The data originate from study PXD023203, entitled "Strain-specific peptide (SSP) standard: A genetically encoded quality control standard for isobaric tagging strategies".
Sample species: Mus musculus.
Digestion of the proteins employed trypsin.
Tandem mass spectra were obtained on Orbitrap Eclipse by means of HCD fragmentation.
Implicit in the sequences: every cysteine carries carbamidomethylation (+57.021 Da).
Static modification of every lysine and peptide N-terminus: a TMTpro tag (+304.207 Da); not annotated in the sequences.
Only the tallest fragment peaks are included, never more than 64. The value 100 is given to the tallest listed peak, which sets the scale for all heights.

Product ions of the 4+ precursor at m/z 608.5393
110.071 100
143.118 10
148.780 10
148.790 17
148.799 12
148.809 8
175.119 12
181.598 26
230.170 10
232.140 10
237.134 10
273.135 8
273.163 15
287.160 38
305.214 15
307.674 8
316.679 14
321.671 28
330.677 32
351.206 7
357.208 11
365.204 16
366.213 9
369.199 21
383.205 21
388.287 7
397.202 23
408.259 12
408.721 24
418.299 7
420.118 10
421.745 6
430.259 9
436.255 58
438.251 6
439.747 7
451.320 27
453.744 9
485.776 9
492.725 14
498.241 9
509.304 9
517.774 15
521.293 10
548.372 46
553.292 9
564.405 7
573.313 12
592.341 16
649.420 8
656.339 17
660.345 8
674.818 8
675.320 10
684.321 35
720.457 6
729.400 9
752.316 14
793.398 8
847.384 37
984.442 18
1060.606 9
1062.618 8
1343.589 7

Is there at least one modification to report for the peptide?
Negative.

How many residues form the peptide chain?
18 residues in total.

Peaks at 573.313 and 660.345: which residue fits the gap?
The interval measures 87.032 and matches serine (S), residue mass 87.032.

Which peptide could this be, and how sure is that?
MHSVGICGSDVHYWEHGR - 0.99

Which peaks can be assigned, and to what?
175.119 y1 +R | 232.140 y2 +G | 369.199 y3 +H | 498.241 y4 +E | 684.321 y5 +W | 847.384 y6 +Y | 984.442 y7 +H | 492.725 y7^2+ | 436.255 b1 +M | 573.313 b2 +H | 287.160 b2^2+ | 660.345 b3 +S | 330.677 b3^2+ | 408.721 b5^2+ +VG | 674.818 b10^2+ | 321.671 b3-18^2+ | 408.259 a1 | 237.134 int VH | 420.118 int CGSD | 110.071 H immonium | 305.214 cleaved tag | 675.320 b10^2+ M+1
Probable second peptide in the scan: FGM[Oxidation]HLQAATPK, charge 3, m/z 609.01; its peaks: 451.320 y1 | 509.304 b2 | 548.372 y2 | 649.420 y3 | 656.339 b3 | 720.457 y4 | 793.398 b4